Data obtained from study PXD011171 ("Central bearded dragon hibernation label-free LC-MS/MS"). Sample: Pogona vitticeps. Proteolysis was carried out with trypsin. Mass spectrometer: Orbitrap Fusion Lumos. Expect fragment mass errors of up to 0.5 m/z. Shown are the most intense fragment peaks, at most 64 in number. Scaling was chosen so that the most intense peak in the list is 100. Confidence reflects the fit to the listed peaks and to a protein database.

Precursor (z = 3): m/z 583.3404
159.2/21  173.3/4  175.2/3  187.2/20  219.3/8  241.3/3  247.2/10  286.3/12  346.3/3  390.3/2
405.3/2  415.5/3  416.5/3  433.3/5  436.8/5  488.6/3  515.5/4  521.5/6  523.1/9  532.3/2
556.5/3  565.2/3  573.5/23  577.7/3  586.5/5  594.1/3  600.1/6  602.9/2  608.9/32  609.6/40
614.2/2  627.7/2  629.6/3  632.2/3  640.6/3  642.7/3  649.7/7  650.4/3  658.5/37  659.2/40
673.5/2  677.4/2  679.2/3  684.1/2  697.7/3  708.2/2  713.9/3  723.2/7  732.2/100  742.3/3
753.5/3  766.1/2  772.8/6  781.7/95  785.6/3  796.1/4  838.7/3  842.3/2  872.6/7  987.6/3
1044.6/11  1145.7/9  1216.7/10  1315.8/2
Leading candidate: SVVFVATGDSKAAVIKR
Posterior probability: 99%
Formula: C78H134N22O23
Backbone bonds with an ion: 11 of 16
Protein: 6-phosphogluconolactonase (PGLS, A0A6J0SFD7)
Protein positions: 204-220
Residues whose order the peaks leave open: S1-V2, K11-A12, A13-K16
Fragment annotation: a2 = 159.2, y1 = 175.2, b2 = 187.2, b3 = 286.3, a4 = 405.3, b4 = 433.3, y8++ = 436.8, y10++ = 523.1, b5 = 532.3, y11++ = 573.5, y5 = 586.5, y12++ = 608.9, y13++ = 658.5, y14++ = 732.2, y15++ = 781.7, y7 = 785.6, y8 = 872.6, y9 = 987.6, y10 = 1044.6, y11 = 1145.7, y12 = 1216.7, y13 = 1315.8